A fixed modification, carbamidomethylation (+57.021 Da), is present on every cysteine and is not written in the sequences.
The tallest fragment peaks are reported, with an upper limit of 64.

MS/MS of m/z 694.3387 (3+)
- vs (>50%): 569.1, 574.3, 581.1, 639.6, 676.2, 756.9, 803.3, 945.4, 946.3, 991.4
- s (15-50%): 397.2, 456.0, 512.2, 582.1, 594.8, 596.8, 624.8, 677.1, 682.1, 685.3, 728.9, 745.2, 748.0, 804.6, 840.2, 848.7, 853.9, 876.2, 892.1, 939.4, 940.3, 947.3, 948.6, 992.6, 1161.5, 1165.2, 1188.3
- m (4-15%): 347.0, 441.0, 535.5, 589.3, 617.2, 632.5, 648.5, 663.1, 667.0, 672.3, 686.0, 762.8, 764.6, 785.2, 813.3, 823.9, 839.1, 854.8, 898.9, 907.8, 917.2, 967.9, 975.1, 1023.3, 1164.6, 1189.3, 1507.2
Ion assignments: 803.3 -> y7, 594.8 -> y11(2+), 756.9 -> y13(2+), 813.3 -> y14(2+), 848.7 -> y15(2+), 948.6 -> y17(2+), 456.0 -> b5, 569.1 -> b6, 892.1 -> b8, 1165.2 -> b11, 639.6 -> b12(2+), 917.2 -> b17(2+), 967.9 -> b18(2+), 785.2 -> y7-H2O, 745.2 -> b14-H2O(2+), 574.3 -> y5 or b11-H2O(2+)
Proposed sequence: IAEAAICYTGDINDPTQTK - very strong, 99%
Modified residues: only the fixed ones
Elemental formula: C88H141N23O33S
Theoretical neutral mass: 2079.9783 Da
Error: +7.7 ppm
Bond coverage: 9 of 18
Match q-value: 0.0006
Species: Trichococcus patagoniensis
Precursor neutral mass: 2079.994 Da
Order not shown by the fragments: I1-A2, E3-A4, C7-Y8, T9-D11, N13-Q17

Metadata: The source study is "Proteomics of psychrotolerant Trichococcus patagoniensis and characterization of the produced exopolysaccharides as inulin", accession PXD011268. organism=Trichococcus patagoniensis. The protease here was trypsin. The spectra come from LTQ Orbitrap, and fragmentation was by CID. Fragment tolerance: 0.5 m/z.